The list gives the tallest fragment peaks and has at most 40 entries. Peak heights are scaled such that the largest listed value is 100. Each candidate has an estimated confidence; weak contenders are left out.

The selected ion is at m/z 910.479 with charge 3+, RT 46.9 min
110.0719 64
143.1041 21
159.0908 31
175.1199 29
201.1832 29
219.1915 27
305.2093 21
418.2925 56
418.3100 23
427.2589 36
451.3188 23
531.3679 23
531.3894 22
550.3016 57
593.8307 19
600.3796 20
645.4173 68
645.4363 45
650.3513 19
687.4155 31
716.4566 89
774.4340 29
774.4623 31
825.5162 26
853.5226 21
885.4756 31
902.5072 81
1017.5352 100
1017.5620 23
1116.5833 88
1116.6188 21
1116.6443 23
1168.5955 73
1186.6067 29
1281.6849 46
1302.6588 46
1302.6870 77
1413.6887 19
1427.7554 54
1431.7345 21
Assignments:
175.12 y_1 +R
600.38 y_5
687.42 y_6 +S
774.43 y_7 +S
902.51 y_8 +Q
1017.54 y_9 +D
1116.58 y_10 +V
1302.69 y_11 +W
418.29 b_1 +[iTRAQ8plex]-I
531.39 b_2 +L
645.42 b_3 +N
716.46 b_4 +A
853.52 b_5 +H
427.26 b_5++
550.30 b_7++ +MD
1186.61 b_8 +S
650.35 b_9++ +L
1427.76 b_10 +Q
885.48 y_8-NH3
1413.69 y_12-NH3
1168.60 b_8-H2O
1281.68 b_9-H2O
825.52 a_5
110.07 imm. H
159.09 imm. W
305.21 cleaved tag
Call: [iTRAQ8plex]-ILNAHMDSLQWVDQSSALLQR
Probability: 99%
Chemical formula: C112[13C]7H193N34[15N]O36S
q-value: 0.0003
Protein: Nuclear pore glycoprotein p62 (Nup62, Q63850)
Residues: 481-501
Organism: Mus musculus
Measured neutral mass: 2728.415 Da
Residues whose order the peaks leave open: M6-D7, A17-Q20

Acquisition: Sample species: Mus musculus. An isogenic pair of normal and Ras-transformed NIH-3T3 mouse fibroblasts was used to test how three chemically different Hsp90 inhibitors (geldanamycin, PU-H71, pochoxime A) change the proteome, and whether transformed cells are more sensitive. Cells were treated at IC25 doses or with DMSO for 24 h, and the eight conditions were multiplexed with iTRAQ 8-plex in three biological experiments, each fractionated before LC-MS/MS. Recorded for this sample: material: cultured fibroblast cells; time: 24 h treatment; medium: DMEM with 10% fetal bovine serum; mixed in run: normal NIH-3T3 and Ras-transformed NIH-3T3 cells treated with vehicle (DMSO), geldanamycin, PU-H71 or pochoxime A. Digestion protease: trypsin. Recorded on TripleTOF 5600.